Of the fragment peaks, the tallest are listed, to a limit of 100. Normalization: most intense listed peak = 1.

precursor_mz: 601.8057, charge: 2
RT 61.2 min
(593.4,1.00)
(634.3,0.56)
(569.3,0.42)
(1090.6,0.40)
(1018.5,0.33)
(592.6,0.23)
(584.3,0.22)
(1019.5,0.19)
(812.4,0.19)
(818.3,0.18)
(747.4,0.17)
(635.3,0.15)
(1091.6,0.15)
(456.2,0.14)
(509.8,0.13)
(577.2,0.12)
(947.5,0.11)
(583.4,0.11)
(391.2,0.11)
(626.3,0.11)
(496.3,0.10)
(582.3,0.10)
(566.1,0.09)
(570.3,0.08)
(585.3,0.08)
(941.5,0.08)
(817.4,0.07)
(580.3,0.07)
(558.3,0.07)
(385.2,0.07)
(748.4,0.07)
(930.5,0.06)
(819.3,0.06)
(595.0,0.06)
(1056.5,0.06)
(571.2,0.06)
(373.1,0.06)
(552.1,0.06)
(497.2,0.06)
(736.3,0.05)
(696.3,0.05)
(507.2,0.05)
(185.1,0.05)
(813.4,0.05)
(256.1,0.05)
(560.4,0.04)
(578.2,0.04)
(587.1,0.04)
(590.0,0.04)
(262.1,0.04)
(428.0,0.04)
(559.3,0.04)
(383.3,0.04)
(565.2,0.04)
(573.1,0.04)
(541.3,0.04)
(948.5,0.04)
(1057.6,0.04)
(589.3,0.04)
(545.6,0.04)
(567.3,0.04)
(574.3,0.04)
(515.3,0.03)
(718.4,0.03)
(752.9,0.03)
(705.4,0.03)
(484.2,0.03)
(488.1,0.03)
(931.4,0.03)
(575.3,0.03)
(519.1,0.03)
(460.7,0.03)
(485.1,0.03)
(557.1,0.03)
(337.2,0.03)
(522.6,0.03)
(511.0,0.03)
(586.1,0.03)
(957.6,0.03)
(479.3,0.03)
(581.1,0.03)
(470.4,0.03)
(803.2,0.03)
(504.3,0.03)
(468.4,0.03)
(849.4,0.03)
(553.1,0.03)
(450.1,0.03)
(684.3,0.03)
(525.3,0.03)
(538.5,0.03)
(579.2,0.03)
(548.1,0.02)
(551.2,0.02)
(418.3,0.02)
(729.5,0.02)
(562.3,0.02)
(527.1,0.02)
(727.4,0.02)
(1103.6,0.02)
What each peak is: 185.1 = b2+; 256.1 = b3+; 262.1 = y2+; 373.1 = y3-H2O+; 385.2 = b4+; 391.2 = y3+; 456.2 = b5+; 509.8 = y9++; 569.3 = b6+; 570.3 = b6+ isotope; 577.2 = y4+; 578.2 = y4+ isotope; 592.6 = parent-H2O++; 626.3 = b7+; 634.3 = y5+; 635.3 = y5+ isotope; 747.4 = y6+; 748.4 = y6+ isotope; 812.4 = b8+; 813.4 = b8+ isotope; 818.3 = y7+; 819.3 = y7+ isotope; 941.5 = b9+; 947.5 = y8+; 948.5 = y8+ isotope; 1018.5 = y9+; 1019.5 = y9+ isotope; 1056.5 = b10+; 1057.6 = b10+ isotope
Interpretation: AIAEALGWEDK
Reliability: 0.99
Runners-up: none
Mods: none | Molecular formula: C54H83N13O18 | Precursor mass error: -0.9 ppm | Intensity explained: 46% | Protein's organism: Escherichia coli | Measured neutral mass: 1201.597 Da

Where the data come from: The sample material stems from Escherichia coli. The sample: method: C18 nanoLC, Orbitrap Fusion Lumos, positive mode, DDA CID. The protease here was trypsin. Spectra were acquired by CID fragmentation. MS2 resolution: low (0.5 m/z tolerance).